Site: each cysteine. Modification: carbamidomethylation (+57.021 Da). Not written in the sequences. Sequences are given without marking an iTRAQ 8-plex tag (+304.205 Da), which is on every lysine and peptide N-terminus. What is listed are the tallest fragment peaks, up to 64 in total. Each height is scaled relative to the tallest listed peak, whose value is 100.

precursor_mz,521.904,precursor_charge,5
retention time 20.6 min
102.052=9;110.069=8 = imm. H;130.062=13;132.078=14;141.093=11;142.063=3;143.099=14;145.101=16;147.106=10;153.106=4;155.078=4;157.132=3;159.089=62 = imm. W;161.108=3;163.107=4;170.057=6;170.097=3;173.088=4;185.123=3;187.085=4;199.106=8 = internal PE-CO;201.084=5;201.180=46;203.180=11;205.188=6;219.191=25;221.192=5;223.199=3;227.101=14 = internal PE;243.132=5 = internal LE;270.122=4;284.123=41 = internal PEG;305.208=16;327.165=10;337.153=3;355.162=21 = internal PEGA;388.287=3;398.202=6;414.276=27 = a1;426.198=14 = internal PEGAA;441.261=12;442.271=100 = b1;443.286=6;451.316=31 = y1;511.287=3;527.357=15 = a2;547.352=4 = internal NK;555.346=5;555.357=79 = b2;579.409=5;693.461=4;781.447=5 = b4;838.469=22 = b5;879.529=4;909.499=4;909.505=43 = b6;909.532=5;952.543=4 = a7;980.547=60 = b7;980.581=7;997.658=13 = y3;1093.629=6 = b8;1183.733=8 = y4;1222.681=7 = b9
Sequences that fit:
1. HIPEGAALEAEWNKK, probability 99%
PTMs: only the fixed ones
Elemental formula: C97[13C]21H189N30[15N]3O32
Residues the ladder does not order: P3-E4, A10-E11, N13-K14

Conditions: The sample was taken from Arachis hypogaea. Conditions of this sample: run type: fraction series; material: shell; extract: high-pH reversed-phase peptide fraction; itraq channels: mixed treatment conditions. Digest: trypsin. The measurements were made on TripleTOF 5600.